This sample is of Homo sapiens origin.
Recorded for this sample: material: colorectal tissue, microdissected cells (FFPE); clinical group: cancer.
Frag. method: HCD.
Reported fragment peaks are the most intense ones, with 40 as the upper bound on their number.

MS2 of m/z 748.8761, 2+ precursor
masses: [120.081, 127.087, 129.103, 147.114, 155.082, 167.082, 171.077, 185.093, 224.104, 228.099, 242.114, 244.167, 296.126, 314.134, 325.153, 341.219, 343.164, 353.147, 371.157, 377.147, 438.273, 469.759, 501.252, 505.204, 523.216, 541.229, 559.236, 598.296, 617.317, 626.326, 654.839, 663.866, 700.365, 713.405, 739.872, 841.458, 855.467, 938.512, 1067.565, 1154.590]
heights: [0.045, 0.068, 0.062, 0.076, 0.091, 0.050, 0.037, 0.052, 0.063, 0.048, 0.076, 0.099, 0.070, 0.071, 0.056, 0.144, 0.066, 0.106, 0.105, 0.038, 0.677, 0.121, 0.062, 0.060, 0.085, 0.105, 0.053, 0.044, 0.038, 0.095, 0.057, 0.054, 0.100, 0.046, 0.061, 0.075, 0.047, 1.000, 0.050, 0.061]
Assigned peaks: y1 +K 147.114, y2 +P 244.167, y3 +P 341.219, y4 +P 438.273, y6 +FQ 713.405, y8 +GA 841.458, y9 +P 938.512, y9^2 469.759, y10 +E 1067.565, y11 +S 1154.590, y12^2 +P 626.326, y13^2 +G 654.839, b4 343.164, b6 +SE 559.236, y1-H2O 129.103, y12-H2O^2 617.317, b2-H2O 171.077, b3-H2O 228.099, b4-H2O 325.153, b6-H2O 541.229, precursor-H2O^2 739.872, int GP-CO 127.087, int GP 155.082, int PS-H2O 167.082, int PS 185.093, int GPS-H2O 224.104, int GPS 242.114, int PSE-H2O 296.126, int PSE 314.134, int GPSE 371.157, int PGAFQ 501.252, imm F 120.081
Potential peptides:
- STGPSEPGAFQPPPK	0.99
PTMs: none | Molecular formula: C67H101N17O22 | Matched intensity: 88% | Bonds covered: 11 of 14 | Order not fixed by the main ion series: S1-T2, G8-A9, F10-Q11